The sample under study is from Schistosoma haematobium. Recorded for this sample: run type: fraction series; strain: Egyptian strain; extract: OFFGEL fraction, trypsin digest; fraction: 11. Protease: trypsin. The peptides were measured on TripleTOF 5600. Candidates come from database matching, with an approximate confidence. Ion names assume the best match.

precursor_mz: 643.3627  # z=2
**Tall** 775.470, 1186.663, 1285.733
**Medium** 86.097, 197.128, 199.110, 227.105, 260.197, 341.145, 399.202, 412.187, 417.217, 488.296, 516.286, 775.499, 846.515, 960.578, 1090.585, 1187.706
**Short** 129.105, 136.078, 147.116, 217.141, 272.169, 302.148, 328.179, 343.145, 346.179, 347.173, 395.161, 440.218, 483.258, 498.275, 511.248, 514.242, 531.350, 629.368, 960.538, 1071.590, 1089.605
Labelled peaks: 86.097 [imm(L/I)]; 197.128 [b2]; 260.197 [y2]; 341.145 [internal PEN]; 346.179 [internal PFT]; 440.218 [b4]; 483.258 [a5]; 511.248 [b5]; 516.286 [internal PFTAV]; 531.350 [y5]; 629.368 [internal PFTAVL]; 775.470 [y7]; 846.515 [y8]; 960.538 [y9]; 1071.590 [y10-H2O]; 1089.605 [y10]; 1186.663 [y11]
Hits: {"VPENAPFTAVLK": 0.99}
Molecular formula: C60H96N14O17
Error: +2.4 ppm
Protein: Ubiquitin-fold modifier 1 (MS3_05038, A0A094ZRG2)
Protein positions: 26-37
Order not shown by the fragments: P6-F7, T8-V10, L11-K12